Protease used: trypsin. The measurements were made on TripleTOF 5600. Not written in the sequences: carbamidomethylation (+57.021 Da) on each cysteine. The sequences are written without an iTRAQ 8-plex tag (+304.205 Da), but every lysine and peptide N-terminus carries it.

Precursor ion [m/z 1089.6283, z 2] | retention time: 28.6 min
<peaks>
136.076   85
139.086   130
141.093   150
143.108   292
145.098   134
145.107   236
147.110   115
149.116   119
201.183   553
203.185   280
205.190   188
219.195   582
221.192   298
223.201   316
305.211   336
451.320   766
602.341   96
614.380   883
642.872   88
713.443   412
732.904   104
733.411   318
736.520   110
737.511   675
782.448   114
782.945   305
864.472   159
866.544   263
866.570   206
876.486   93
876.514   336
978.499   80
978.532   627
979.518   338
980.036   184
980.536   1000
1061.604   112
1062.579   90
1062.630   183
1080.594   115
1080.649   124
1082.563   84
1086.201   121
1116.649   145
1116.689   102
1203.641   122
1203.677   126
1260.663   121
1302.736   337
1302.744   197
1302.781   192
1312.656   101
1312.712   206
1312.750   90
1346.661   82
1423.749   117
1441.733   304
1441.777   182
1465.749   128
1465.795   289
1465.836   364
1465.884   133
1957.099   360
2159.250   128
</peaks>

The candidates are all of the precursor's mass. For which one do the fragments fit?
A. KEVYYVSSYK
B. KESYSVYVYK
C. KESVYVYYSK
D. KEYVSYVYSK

KESYSVYVYK, listed as B.

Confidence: very strong
Ions assigned: {"imm Y": 136.076, "cleaved tag": 305.211, "y1": 451.320, "b5++": 602.341, "y2": 614.380, "b6-H2O++": 642.872, "y3": 713.443, "b7++": 733.411, "b1": 737.511, "b8++": 782.945, "b9++": 864.472, "b2": 866.544, "y4": 876.514, "y6": 1062.630, "b4": 1116.649, "b5": 1203.677, "b6": 1302.744, "y8": 1312.712, "y9-H2O": 1423.749, "y9": 1441.733, "b7": 1465.795}